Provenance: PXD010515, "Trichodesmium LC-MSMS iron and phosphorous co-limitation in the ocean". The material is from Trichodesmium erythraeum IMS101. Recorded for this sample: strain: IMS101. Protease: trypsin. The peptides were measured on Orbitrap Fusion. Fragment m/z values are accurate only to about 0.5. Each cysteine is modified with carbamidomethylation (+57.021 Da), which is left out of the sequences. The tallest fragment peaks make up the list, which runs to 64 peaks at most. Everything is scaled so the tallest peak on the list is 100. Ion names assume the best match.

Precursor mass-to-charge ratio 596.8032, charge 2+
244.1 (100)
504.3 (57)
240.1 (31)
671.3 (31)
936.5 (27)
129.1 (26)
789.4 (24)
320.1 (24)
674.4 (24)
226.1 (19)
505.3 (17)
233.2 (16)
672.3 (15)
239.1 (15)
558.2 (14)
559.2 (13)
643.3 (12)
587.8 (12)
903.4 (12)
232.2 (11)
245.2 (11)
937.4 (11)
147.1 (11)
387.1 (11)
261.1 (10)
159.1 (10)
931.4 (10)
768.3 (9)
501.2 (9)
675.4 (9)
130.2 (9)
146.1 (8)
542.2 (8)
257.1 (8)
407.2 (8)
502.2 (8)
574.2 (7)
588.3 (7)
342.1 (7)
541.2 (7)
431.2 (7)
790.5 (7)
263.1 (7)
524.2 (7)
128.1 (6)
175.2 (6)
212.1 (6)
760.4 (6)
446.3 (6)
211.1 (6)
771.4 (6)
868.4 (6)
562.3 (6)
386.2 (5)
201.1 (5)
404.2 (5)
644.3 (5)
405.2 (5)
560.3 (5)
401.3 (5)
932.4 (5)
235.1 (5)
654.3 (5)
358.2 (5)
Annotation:
- 129.1: y1-18
- 147.1: y1
- 226.1: y2-18
- 239.1: b2-18
- 240.1: b2-17
- 244.1: y2
- 257.1: b2
- 386.2: b3-18
- 387.1: b3-17
- 404.2: b3
- 407.2: y3
- 501.2: b4-18
- 504.3: y4
- 505.3: y4 M+1
- 558.2: b5-18
- 587.8: precursor-18^2
- 671.3: b6-18
- 672.3: b6-18 M+1
- 674.4: y6
- 675.4: y6 M+1
- 768.3: b7-18
- 771.4: y7-18
- 789.4: y7
- 790.5: y7 M+1
- 931.4: b8-18
- 936.5: y8
- 937.4: y8 M+1
Top hit: QQFDGLPYPK, 99%
Modifications: none; Elemental formula: C56H81N13O16; Theoretical neutral mass: 1191.5924 Da; Mass error: -0.5 ppm; Matched intensity: 64%; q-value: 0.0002; Source protein: Methyltransferase type 11 (Tery_2390, Q112G6); Residues: 14-23; Organism: Trichodesmium erythraeum; Observed mass: 1191.592 Da; Stretches of unproven order: G5-L6